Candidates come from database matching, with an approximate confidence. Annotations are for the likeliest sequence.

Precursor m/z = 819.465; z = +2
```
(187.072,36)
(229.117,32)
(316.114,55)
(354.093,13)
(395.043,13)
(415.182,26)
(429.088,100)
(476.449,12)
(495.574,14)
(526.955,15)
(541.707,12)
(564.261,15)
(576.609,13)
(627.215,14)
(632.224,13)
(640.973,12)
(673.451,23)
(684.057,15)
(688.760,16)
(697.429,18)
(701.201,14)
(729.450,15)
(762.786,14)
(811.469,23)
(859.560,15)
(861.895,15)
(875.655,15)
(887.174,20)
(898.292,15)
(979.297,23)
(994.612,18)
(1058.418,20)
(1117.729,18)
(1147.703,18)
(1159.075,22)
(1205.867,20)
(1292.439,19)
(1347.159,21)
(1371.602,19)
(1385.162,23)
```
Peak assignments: b2+ at 187.072; b3+ at 316.114; b4+ at 415.182; y6+ at 697.429; y7+ at 811.469
Top hit: (ac)-SGEVIVVTNPLVNVR (confidence 90%)
Modifications: acetylation on the N-terminus | Calculated monoisotopic mass: 1636.9148 Da | Explained intensity: 19% | Cleavages seen: 5 of 14 | Protein match: Tubulin folding cofactor B (A0A3Q2CFH8) | Taxon: Cyprinodon variegatus | Precursor neutral mass: 1636.915 Da

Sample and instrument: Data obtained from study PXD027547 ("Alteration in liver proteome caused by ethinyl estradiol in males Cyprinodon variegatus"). The material is from Cyprinodon variegatus. The sample: run type: fraction series; material: liver; sex: male; TMT mix: 5 ethinyl estradiol 100 ng/L pools and 5 solvent control (DMSO) pools; time: 7 days exposure. Cleavage enzyme: trypsin. For these measurements the instrument was LTQ Orbitrap Elite.